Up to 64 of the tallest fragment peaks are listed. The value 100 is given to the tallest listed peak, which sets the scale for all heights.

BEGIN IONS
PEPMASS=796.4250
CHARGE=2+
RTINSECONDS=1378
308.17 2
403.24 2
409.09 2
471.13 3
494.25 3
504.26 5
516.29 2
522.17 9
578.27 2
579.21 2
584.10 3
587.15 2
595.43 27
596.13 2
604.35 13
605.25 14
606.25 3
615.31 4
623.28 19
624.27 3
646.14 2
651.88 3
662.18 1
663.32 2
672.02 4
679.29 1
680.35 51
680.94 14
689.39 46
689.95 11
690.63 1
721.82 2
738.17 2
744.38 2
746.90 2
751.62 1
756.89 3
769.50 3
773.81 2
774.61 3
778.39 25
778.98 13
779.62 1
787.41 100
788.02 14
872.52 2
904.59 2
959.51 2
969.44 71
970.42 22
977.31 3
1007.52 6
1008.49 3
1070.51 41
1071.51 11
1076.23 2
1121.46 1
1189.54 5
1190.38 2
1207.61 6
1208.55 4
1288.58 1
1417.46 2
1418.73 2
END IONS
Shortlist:
1) VDGLHTPQEVIVER	0.99
Elemental formula: C69H114N20O23
Intensity explained: 75%
Source protein: Putative tRNA-specific adenosine deaminase (VNG_1168C, Q9HQH0)
Protein's organism: Halobacterium salinarum
Neutral mass: 1590.835 Da
Order not fixed by the main ion series: V1-D2, G3-L4, I11-V12, E13-R14
Explained peaks: 494.25 -> a5, 504.26 -> b5-H2O, 516.29 -> y4, 522.17 -> b5, 595.43 -> b11++ or y10-H2O++, 604.35 -> y10++, 605.25 -> b6-H2O, 615.31 -> y5, 623.28 -> b6, 624.27 -> b6 M+1, 651.88 -> y11-H2O++, 680.35 -> y12-H2O++, 689.39 -> y12++, 744.38 -> y6, 787.41 -> p-H2O++, 872.52 -> y7, 959.51 -> b9-H2O, 969.44 -> y8, 970.42 -> y8 M+1, 977.31 -> b9, 1070.51 -> y9, 1071.51 -> y9 M+1, 1207.61 -> y10, 1208.55 -> y10 M+1, 1288.58 -> b12

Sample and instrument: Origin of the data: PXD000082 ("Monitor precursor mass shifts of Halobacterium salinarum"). The study's record names Halobacterium salinarum and Homo sapiens. The study monitors systematic precursor mass shifts in high-resolution LC-MS/MS proteomics data, using tryptic digests of Halobacterium salinarum NRC-1 lysates, including a gas vesicle-depleted lysate, and human lung adenocarcinoma cell line lysates. This run is a gas vesicle-depleted lysate of H. salinarum NRC-1. Sample conditions: strain: NRC-1; material: gas vesicle-depleted cell lysate; medium: complex Halobacterium medium with trace metals (CM+). Peptides were produced with trypsin as the protease. Data were collected with CID fragmentation on LTQ Orbitrap. Fragments were measured at unit resolution, so match them within 0.5 m/z.